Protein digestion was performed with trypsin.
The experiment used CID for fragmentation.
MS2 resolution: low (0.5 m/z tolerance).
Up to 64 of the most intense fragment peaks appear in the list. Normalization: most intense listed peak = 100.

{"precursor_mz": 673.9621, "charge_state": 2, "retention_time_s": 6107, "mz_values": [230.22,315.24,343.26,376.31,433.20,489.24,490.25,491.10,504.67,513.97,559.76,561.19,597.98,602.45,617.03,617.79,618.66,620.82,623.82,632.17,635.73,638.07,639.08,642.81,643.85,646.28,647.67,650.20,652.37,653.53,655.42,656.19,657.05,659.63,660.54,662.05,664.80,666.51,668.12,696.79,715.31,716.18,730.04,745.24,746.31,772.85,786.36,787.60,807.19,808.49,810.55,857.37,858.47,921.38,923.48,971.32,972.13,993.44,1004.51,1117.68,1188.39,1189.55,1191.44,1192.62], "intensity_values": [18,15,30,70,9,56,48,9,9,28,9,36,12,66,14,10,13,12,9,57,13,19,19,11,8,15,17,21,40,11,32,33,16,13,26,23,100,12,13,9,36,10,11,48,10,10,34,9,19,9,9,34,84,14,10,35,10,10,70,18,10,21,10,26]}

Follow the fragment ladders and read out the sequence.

Charge 2+ and m/z 673.9621 put the neutral mass of the precursor at 1345.910 Da.

The y ladder begins at 19.018 (water plus a proton) and is read from the C-terminus:
y1 376.31: +357.29 = K(+229.16)
y2 489.24: +112.93 = L/I
y3 602.45: +113.21 = L/I
y4 715.31: +112.86 = L/I
y5 786.36: +71.05 = A
y6 857.37: +71.01 = A
y7 1004.51: +147.14 = F
Delta mass, final y ion to intact peptide (MH+): 342.41 = L/I with the terminal +229.16

b ions read from the N-terminal end; the starting point is a proton (1.007):
b1 343.26: +342.25 = L/I with the terminal +229.16
b3 561.19: +217.93 = possibly A + F, or A + M(+15.99), or M + S (order not shown)
b4 632.17: +70.98 = A
b5 745.24: +113.07 = L/I
b6 858.47: +113.23 = L/I
b7 971.32: +112.85 = L/I
What remains between the final b ion and the whole peptide (MH+, less water)? 357.59 = K(+229.16)

(tmt)-LFAALLIK(tmt) matches; calculated mass 1345.910 Da. Telling L from I takes more than these masses.

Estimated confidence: 99%
Ion assignments: a1 (315.24) | b1 (343.26) | y1 (376.31) | y2 (489.24) | b3 (561.19) | y3 (602.45) | b4 (632.17) | precursor-H2O^2 (664.80) | y4 (715.31) | y4 13C (716.18) | b5 (745.24) | b5 13C (746.31) | y5 (786.36) | y6 (857.37) | b6 (858.47) | b7 (971.32) | b7 13C (972.13) | y7 (1004.51)